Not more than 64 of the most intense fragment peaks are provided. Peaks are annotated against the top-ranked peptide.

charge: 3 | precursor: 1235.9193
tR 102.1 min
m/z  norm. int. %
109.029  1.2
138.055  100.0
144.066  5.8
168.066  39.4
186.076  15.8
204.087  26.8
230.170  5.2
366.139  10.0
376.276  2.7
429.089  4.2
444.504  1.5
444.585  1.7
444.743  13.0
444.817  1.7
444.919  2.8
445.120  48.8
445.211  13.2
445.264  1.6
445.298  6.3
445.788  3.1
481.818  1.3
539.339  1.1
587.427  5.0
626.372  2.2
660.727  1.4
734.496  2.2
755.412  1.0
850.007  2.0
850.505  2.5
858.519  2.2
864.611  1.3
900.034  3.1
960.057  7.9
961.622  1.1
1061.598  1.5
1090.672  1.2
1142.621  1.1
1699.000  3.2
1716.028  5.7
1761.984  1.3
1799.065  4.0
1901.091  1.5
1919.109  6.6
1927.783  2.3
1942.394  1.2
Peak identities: [(138.055, "oxonium HexNAc fragment"), (168.066, "oxonium HexNAc-2H2O"), (204.087, "oxonium HexNAc"), (186.076, "oxonium HexNAc-H2O"), (366.139, "oxonium HexHexNAc"), (960.057, "Y1 2+"), (1919.109, "Y1"), (144.066, "oxonium HexNAc fragment"), (1716.028, "Y0"), (230.170, "cleaved tag"), (587.427, "b1"), (376.276, "y1"), (626.372, "y3"), (734.496, "b2"), (858.519, "Y0 2+"), (1061.598, "Y2 2+"), (1090.672, "b5"), (961.622, "b4"), (1142.621, "Y3 2+"), (539.339, "y2"), (755.412, "y4")]
Candidates: {"(+229.16)-K(+229.16)FLN(+1987.71)ESYK(+229.16) selected as M+2": 0.90}
Mods: a TMT 6/10/11-plex tag on the N-terminus, a TMT 6/10/11-plex tag on K1, an N-glycan of composition HexNAc5Hex6 on N4 and a TMT 6/10/11-plex tag on K8
Elemental formula: C148[13C]12H258N19[15N]3O75
Monoisotopic mass: 3702.7365 Da
Bond coverage: 6 of 7
Source protein: Prostatic acid phosphatase (ACP3, P15309)
Species: Homo sapiens
Precursor neutral mass: 3704.736 Da (M+2 peak)

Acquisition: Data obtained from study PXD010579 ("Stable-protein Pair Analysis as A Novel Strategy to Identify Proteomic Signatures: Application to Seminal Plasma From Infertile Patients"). Material from Homo sapiens was analysed. Sample details: material: seminal plasma. Peptides were produced with trypsin as the protease. The instrument was LTQ Orbitrap Velos, and the fragmentation method was HCD.